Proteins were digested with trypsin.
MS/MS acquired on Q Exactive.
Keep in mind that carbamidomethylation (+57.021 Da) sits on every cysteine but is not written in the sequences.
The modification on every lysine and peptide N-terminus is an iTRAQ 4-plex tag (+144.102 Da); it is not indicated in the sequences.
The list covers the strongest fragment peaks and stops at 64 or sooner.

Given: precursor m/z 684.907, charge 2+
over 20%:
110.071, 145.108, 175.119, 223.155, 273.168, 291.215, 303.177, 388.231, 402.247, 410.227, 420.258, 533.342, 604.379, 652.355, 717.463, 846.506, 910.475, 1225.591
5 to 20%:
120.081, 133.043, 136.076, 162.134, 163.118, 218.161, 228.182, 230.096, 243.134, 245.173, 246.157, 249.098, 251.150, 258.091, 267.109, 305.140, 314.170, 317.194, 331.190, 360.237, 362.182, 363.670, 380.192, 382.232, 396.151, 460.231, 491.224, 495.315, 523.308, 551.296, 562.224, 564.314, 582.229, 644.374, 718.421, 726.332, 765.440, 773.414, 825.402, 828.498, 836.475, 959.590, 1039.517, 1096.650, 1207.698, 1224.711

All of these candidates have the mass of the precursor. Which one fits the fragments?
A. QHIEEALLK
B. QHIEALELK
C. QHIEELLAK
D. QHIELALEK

D: QHIELALEK.

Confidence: 0.99
Annotated peaks:
291.215  y(1)
420.258  y(2)
533.342  y(3)
604.379  y(4)
717.463  y(5)
846.506  y(6)
959.590  y(7)
1096.650  y(8)
273.168  b(1)
410.227  b(2)
523.308  b(3)
652.355  b(4)
765.440  b(5)
836.475  b(6)
402.247  y(2)-H2O
828.498  y(6)-H2O
245.173  a(1)
382.232  a(2)
495.315  a(3)
223.155  internal HI-CO
243.134  internal IE
251.150  internal HI
314.170  internal ELA
362.182  internal HIE-H2O
380.192  internal HIE
110.071  imm. H
145.108  whole tag